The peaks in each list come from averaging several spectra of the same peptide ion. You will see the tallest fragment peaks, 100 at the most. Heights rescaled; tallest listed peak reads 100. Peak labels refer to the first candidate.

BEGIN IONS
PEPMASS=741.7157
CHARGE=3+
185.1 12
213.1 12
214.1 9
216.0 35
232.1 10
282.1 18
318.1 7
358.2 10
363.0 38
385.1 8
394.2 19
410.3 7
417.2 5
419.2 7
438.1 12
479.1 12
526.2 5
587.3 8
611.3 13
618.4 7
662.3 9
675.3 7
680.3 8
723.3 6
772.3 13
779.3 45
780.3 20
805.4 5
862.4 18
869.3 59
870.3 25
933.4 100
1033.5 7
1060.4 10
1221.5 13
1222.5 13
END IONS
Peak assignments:
358.2 → b(4)+
438.1 → b(5)-NH3+
479.1 → y(4)-NH3+
587.3 → b(13)-H2O++
611.3 → y(5)+
662.3 → b(8)-H2O+
680.3 → b(8)+
723.3 → y(13)++
772.3 → y(14)++
779.3 → b(9)+
780.3 → b(9)+ M+1
933.4 → y(8)+
1060.4 → b(12)-H2O+
Proposed sequence: TAQGPPAGVPTTLVPPQDTTM[Oxidation]K - about even, 60%

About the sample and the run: Organism(s): Zea mays. The peptide ions were fragmented by HCD. Fragments were measured at unit resolution, so match them within 0.5 m/z.